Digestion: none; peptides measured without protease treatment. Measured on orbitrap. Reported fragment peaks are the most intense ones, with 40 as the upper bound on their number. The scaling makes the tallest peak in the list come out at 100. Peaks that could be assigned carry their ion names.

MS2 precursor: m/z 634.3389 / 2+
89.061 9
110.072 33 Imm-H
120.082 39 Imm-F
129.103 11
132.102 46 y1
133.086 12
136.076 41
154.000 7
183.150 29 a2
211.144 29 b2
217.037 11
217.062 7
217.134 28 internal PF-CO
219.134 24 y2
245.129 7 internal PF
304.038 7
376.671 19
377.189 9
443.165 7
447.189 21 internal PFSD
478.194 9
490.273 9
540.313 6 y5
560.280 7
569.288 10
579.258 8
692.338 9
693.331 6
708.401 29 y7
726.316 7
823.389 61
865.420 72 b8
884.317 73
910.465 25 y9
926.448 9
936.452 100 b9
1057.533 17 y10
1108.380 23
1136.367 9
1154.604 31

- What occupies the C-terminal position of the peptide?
  Residue: leucine or isoleucine (L/I).

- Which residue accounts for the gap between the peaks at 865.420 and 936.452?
  It works out to 71.032, which fits alanine (A) (residue mass 71.037).

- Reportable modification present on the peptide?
  No, nothing to report.

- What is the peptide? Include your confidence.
  LPFSDPAHALSL (99%)

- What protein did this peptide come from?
  Kelch-like protein 21 (KLHL21, Q9UJP4), residues 10 to 21.